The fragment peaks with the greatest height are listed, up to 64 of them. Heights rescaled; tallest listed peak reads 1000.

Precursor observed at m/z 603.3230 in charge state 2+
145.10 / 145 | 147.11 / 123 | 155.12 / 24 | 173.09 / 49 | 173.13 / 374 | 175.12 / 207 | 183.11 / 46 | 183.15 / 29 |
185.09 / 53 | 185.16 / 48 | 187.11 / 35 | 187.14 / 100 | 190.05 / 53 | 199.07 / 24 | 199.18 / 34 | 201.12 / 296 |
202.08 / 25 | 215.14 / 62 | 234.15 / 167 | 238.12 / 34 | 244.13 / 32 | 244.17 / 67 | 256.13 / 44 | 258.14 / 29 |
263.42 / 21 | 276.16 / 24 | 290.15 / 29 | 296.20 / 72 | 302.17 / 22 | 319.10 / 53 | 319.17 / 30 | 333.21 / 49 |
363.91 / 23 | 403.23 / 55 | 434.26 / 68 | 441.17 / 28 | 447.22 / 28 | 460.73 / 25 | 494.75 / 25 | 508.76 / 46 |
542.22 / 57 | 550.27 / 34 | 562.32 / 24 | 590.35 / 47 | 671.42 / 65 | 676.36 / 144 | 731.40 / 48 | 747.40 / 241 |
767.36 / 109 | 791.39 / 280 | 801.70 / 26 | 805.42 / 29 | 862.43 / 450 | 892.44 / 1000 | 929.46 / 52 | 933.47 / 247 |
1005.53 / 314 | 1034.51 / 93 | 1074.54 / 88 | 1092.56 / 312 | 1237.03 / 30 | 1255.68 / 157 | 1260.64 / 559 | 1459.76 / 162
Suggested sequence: LSLTDNQTVSK, 99%
Modifications: none
Formula: C50H88N14O20
Matched intensity: 50%
Bonds covered: 10 of 10
Residues whose order the peaks leave open: none
Marked peaks: y1 at 147.11, y2 at 234.15, y3 at 333.21, y4 at 434.26, y5 at 562.32, y6 at 676.36, y7 at 791.39, y8 at 892.44, y9 at 1005.53, y10 at 1092.56, b2 at 201.12, y9-NH3++ at 494.75, y10-H2O at 1074.54, b2-H2O at 183.11, b3-H2O at 296.20, a2 at 173.13, int. VS at 187.11, int. LT-CO at 187.14, int. LT at 215.14, int. SLT at 302.17

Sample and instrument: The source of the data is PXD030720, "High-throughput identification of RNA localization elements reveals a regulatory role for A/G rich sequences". Sampled organism(s): Mus musculus. Conditions of this sample: material: RNA pull-down eluate from differentiated neuronal cell lysate; extract: desthiobiotinylated RNA affinity purification. The proteins underwent trypsin digestion. Instrument: Q Exactive HF. Multiply charged fragments may be listed at their singly charged m/z, since the data were charge-deconvoluted.